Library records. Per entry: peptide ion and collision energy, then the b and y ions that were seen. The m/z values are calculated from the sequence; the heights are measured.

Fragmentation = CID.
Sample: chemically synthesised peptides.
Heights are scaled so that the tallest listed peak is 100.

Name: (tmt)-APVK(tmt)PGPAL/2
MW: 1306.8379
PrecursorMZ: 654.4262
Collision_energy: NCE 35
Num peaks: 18
300.192 11 y3
301.207 48 b1
357.213 3 y4
398.260 3 b2
406.266 2 y6++
427.797 49 b4++
454.266 51 y5
455.800 1 y7++
476.323 3 b5++
497.328 9 b3
504.834 33 b6++
553.360 6 b7++
588.879 54 b8++
811.524 14 y6
854.586 56 b4
910.592 2 y7
1007.645 100 y8
1008.661 46 b6

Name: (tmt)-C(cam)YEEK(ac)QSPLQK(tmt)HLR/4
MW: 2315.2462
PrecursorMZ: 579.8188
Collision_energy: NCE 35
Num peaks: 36
175.119 1 y1
213.135 1 y3++
288.203 3 y2
374.243 4 y7+++
390.201 3 b1
391.764 3 y4++
403.254 11 y8+++
425.262 4 y3
445.940 3 y9+++
455.793 5 y5++
491.231 21 b5++
502.642 23 y10+++
512.335 6 y6++
545.656 7 y11+++
553.264 17 b2
555.260 5 b6++
560.861 63 y7++
588.670 1 y12+++
598.776 9 b7++
604.377 100 y8++
631.338 2 b11+++
643.025 3 y13+++
668.407 90 y9++
677.024 8 b12+++
682.307 20 b3
703.845 2 b9++
714.719 16 b13+++
753.459 18 y10++
782.520 4 y4
811.349 20 b4
817.981 8 y11++
946.503 2 b11++
964.034 1 y13++
981.455 8 b5
1109.513 2 b6
1196.546 1 b7

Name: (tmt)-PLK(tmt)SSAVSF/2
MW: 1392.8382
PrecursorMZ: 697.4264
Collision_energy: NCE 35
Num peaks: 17
253.118 1 y2
440.307 3 b2
442.802 6 b4++
477.777 3 y7++
486.318 26 b5++
521.837 94 b6++
534.319 1 y8++
571.371 100 b7++
597.288 2 y6
614.887 76 b8++
797.565 2 b3
884.597 2 b4
954.546 6 y7
971.629 1 b5
1042.666 3 b6
1067.630 2 y8
1141.734 2 b7

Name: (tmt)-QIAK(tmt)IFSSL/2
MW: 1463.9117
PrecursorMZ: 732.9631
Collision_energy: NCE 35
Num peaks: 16
358.229 33 b1
450.308 55 b4++
471.313 22 b2
497.810 2 y7++
506.850 66 b5++
542.350 18 b3
566.318 25 y5
580.384 100 b6++
623.900 89 b7++
667.416 50 b8++
899.608 8 b4
923.576 18 y6
994.613 41 y7
1012.692 6 b5
1107.698 43 y8
1159.760 3 b6

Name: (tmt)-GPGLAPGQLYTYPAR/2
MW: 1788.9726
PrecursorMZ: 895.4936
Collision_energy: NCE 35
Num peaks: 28
287.192 8 b1
343.209 7 y3
384.244 1 b2
441.266 16 b3
442.237 2 y7++
506.272 5 y4
554.350 51 b4
583.304 2 y10++
607.320 7 y5
625.387 62 b5
722.440 2 b6
752.401 6 y14++
770.383 8 y6
779.461 3 b7
883.467 6 y7
907.520 9 b8
1011.526 2 y8
1020.604 8 b9
1068.547 5 y9
1165.600 100 y10
1183.667 8 b10
1236.637 33 y11
1284.715 8 b11
1349.721 4 y12
1406.743 3 y13
1447.778 8 b12
1503.795 16 y14
1615.868 4 b14

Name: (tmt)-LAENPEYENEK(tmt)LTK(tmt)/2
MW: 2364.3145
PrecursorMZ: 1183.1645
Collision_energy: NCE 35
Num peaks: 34
343.254 9 b1
376.276 14 y1
414.291 20 b2
477.323 21 y2
543.334 76 b3
590.407 25 y3
657.377 92 b4
660.400 4 y7++
741.932 14 y8++
754.430 12 b5
806.453 3 y9++
854.980 78 y10++
883.472 57 b6
888.464 43 b11++
912.001 46 y11++
945.006 17 b12++
947.665 64 y4
976.522 11 y12++
995.530 22 b13++
1012.041 80 y13++
1046.536 47 b7
1076.708 75 y5
1190.751 30 y6
1289.621 22 b9
1319.793 37 y7
1418.664 30 b10
1482.857 57 y8
1611.899 4 y9
1708.952 100 y10
1775.922 8 b11
1822.995 37 y11
1889.006 11 b12
1952.038 11 y12
1990.053 11 b13

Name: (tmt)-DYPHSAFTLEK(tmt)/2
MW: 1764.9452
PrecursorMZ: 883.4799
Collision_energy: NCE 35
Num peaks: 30
345.197 57 b1
376.276 38 y1
450.724 2 b6++
469.281 1 y6++
505.318 21 y2
508.260 65 b2
512.797 2 y7++
524.258 1 b7++
574.782 2 b8++
581.327 19 y8++
605.313 7 b3
618.402 20 y3
629.853 9 y9++
631.324 2 b9++
695.846 2 b10++
711.385 12 y10++
719.450 34 y4
742.372 31 b4
829.404 24 b5
866.518 51 y5
900.441 14 b6
937.556 41 y6
1024.588 49 y7
1047.510 18 b7
1148.557 7 b8
1161.646 18 y8
1258.699 100 y9
1261.641 9 b9
1390.684 21 b10
1421.763 25 y10

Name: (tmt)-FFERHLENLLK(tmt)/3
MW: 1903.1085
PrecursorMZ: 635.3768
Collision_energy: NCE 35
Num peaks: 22
376.276 79 y1
377.239 29 b1
405.229 33 b4++
473.758 12 b5++
489.360 88 y2
524.307 17 b2
530.300 42 b6++
548.340 38 y7++
594.822 88 b7++
602.444 46 y3
626.390 79 y8++
651.843 67 b8++
653.350 62 b3
690.912 21 y9++
708.385 71 b9++
716.487 96 y4
764.927 100 b10++
809.451 21 b4
845.529 42 y5
958.613 17 y6
1095.672 21 y7
1188.636 4 b7

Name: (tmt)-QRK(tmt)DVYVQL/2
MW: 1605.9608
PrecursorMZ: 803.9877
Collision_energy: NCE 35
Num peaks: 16
358.229 1 b1
359.229 1 y3
493.811 57 b4++
514.330 3 b2
543.345 17 b5++
621.361 2 y5
624.877 31 b6++
625.377 12 y8++
674.411 34 b7++
738.440 100 b8++
986.615 10 b4
1085.683 2 b5
1093.646 3 y7
1248.746 4 b6
1249.747 3 y8
1347.815 8 b7

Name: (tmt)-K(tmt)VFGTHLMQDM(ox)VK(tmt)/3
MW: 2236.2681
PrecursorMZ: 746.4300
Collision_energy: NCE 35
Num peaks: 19
343.752 7 b2++
376.276 50 y1
475.344 21 y2
564.850 64 b6++
621.392 100 b7++
622.380 14 y3
623.828 14 y8++
674.352 14 y9++
686.497 14 b2
686.912 79 b8++
702.862 14 y10++
750.942 14 b9++
808.455 36 b10++
865.465 14 y5
881.973 21 b11++
931.507 29 b12++
991.634 7 b5
996.506 21 y6
1109.590 7 y7

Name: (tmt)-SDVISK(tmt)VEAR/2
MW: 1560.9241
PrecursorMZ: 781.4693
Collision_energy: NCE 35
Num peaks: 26
246.156 29 y2
317.202 8 b1
375.199 4 y3
416.266 1 y5++
432.229 79 b2
459.782 3 y6++
474.267 6 y4
516.324 4 y7++
531.298 28 b3
544.839 10 b6++
565.858 100 y8++
594.374 9 b7++
623.372 15 y9++
644.382 21 b4
658.895 28 b8++
694.414 32 b9++
731.414 12 b5
831.525 8 y5
918.557 32 y6
1031.641 27 y7
1088.672 8 b6
1130.709 66 y8
1187.740 10 b7
1245.736 11 y9
1316.783 91 b8
1387.820 25 b9